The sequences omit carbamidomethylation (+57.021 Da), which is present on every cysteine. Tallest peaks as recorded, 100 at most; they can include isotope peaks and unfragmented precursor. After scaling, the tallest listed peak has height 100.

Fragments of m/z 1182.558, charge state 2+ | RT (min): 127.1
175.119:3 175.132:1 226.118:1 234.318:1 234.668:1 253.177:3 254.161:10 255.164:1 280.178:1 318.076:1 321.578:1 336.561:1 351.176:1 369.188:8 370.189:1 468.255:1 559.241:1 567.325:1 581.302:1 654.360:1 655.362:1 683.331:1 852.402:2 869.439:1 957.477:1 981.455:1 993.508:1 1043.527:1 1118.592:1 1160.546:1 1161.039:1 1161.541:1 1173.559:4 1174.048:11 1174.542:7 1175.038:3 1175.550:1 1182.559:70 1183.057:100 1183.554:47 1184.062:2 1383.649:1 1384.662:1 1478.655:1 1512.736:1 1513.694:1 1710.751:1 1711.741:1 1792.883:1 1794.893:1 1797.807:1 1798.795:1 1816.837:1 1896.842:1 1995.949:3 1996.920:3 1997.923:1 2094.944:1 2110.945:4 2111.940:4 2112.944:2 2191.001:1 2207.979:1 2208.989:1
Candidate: RPDVVSPGGNAFGEEMTATCLR
Probability correct: 90%
Formula: C98H158N30O34S2; Share of listed intensity explained: 94%; Bonds covered: 9 of 21; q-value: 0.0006; Observed mass: 2363.101 Da; Stretches of unproven order: P7-E14, M16-L21
Peak annotations:
175.119	y1
852.402	y7
981.455	y8
1710.751	y16
1797.807	y17
1896.842	y18
1995.949	y19
2110.945	y20
2207.979	y21
254.161	b2
369.188	b3
468.255	b4
567.325	b5
654.360	b6
1383.649	b14
1512.736	b15
2191.001	y21-NH3
351.176	b3-H2O
683.331	b14-H2O++
1173.559	prec-H2O++
1174.048	prec-NH3++
1182.559	prec++
255.164	b2 isotope
370.189	b3 isotope
655.362	b6 isotope
1174.542	prec-NH3++ isotope
1175.038	prec-NH3++ 2nd isotope
1175.550	prec-NH3++ 3rd isotope
1183.057	prec++ isotope
1183.554	prec++ 2nd isotope
1184.062	prec++ 3rd isotope
1384.662	b14 isotope
1711.741	y16 isotope
1798.795	y17 isotope
2111.940	y20 isotope
2112.944	y20 2nd isotope
2208.989	y21 isotope

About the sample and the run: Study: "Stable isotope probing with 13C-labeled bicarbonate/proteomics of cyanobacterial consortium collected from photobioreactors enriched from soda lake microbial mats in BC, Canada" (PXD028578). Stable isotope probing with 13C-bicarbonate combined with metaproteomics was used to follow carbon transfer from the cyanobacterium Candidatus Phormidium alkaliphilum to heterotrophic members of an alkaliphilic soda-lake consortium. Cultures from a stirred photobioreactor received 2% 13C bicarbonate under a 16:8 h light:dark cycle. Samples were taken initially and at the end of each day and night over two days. Experimental condition: organism: cyanobacterial consortium (Candidatus Phormidium alkaliphilum with heterotrophic bacteria); material: cell pellet; treatment: 13C-bicarbonate (2% 13C); setting: stirred photobioreactor, 16:8 h light:dark. Digestion of the proteins employed trypsin. Fragment spectra were generated by HCD and measured on Q Exactive.